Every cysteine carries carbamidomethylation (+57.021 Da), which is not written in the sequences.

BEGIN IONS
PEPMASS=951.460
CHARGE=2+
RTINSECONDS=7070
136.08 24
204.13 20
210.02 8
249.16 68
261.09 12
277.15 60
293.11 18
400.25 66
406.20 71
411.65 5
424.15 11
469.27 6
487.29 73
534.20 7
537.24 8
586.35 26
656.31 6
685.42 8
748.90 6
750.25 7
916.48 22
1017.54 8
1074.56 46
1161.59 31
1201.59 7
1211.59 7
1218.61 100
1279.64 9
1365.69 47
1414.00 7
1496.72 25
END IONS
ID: LYEMFGSGTACVVSPVGK (prob. 0.99)
Modified residues: only the fixed ones; Chemical formula: C84H132N20O26S2; Bonds covered: 12 of 17; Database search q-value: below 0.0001; Protein match: Branched-chain-amino-acid aminotransferase, cytosolic (bcat-1, P54688); Species: Caenorhabditis elegans; Order not shown by the fragments: L1-Y2, T9-C11, P15-V16, G17-K18
Assigned peaks: 136.08: Imm-Y; 204.13: y2; 249.16: a2; 261.09: internal EM; 277.15: b2; 293.11: internal YE; 400.25: y4; 406.20: b3; 424.15: internal YEM; 487.29: y5; 537.24: b4; 586.35: y6; 685.42: y7; 1017.54: y10; 1074.56: y11; 1161.59: y12; 1201.59: y13-NH3; 1218.61: y13; 1365.69: y14; 1496.72: y15

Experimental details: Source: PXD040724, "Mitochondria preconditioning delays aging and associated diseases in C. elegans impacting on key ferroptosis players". The material is from Caenorhabditis elegans. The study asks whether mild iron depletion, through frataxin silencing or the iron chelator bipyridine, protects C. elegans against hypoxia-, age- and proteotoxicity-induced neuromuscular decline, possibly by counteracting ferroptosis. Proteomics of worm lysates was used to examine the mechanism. Protease for the digest: trypsin. Acquisition instrument: Q Exactive.